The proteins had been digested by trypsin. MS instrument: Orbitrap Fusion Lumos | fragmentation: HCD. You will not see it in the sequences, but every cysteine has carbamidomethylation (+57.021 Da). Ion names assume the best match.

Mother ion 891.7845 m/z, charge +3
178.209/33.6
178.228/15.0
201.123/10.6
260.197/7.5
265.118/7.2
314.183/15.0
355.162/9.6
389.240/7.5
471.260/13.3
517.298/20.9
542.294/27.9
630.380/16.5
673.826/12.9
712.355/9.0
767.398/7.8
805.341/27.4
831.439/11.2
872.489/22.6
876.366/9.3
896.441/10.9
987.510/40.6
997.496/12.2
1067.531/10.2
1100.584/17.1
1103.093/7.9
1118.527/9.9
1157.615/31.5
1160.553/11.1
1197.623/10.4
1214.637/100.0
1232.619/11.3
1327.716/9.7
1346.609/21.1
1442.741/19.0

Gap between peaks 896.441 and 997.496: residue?
The gap amounts to 101.055; the matching residue is threonine (T) at residue mass 101.048.

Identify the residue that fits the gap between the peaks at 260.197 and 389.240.
That is a gap of 129.043, so it matches glutamate (E) (residue mass 129.043).

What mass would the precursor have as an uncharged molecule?
2672.332 Da. Working: subtract the proton mass 1.00728 from the m/z, then multiply by 3.

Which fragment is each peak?
260.197 is y2 | 389.240 is y3 | 517.298 is y4 | 630.380 is y5 | 872.489 is y7 | 987.510 is y8 | 1100.584 is y9 | 1157.615 is y10 | 1214.637 is y11 | 1327.716 is y12 | 1442.741 is y13 | 471.260 is b3 | 542.294 is b4 | 767.398 is b6 | 896.441 is b7 | 997.496 is b8 | 1160.553 is b9 | 1346.609 is b11 | 673.826 is b11^2 | 1197.623 is y11-NH3 | 201.123 is a2 | 265.118 is int TY | 314.183 is int K(gg)A | 355.162 is int PQE

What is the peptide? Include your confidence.
VEK(gg)APQETYADIGGLDNQIQEIK
Reliability: 99%
Alternatives: n/a

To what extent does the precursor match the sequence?
Calculated m/z: 891.7837; error: +0.9 ppm.

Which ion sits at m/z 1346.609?
What appears at m/z 1346.609 is b11, namely the first 11 residues (VEKAPQETYAD), charge 1+.